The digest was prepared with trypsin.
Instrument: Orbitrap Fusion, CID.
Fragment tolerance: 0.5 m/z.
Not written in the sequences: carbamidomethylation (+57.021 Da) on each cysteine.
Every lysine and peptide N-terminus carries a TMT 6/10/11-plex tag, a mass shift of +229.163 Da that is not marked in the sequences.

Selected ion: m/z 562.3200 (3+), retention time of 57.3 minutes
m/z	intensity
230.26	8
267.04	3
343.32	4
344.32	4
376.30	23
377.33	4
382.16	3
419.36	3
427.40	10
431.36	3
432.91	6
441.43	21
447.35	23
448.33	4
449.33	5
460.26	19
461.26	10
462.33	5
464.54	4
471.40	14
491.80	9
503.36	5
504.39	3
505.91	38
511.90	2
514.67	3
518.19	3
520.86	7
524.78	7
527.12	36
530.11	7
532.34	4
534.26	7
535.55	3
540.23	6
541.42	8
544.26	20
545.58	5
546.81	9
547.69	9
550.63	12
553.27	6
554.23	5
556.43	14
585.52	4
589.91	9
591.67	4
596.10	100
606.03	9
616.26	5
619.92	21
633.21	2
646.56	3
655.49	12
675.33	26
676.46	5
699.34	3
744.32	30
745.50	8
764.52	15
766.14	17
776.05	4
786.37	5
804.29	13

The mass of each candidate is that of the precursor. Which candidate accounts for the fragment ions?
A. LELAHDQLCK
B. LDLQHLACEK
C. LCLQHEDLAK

Candidate C. Ion matches (b and y): 5 for A, 4 for B and 15 for C.

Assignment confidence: 99%
Assigned peaks: 376.30 is y(1), 447.35 is y(2), 675.33 is y(4), 804.29 is y(5), 471.40 is y(6)^2+, 343.32 is b(1), 503.36 is b(2), 616.26 is b(3), 744.32 is b(4), 441.43 is b(5)^2+, 505.91 is b(6)^2+, 619.92 is b(8)^2+, 655.49 is b(9)^2+, 556.43 is parent-H2O^3+, 377.33 is y(1) 13C, 448.33 is y(2) 13C, 676.46 is y(4) 13C, 745.50 is b(4) 13C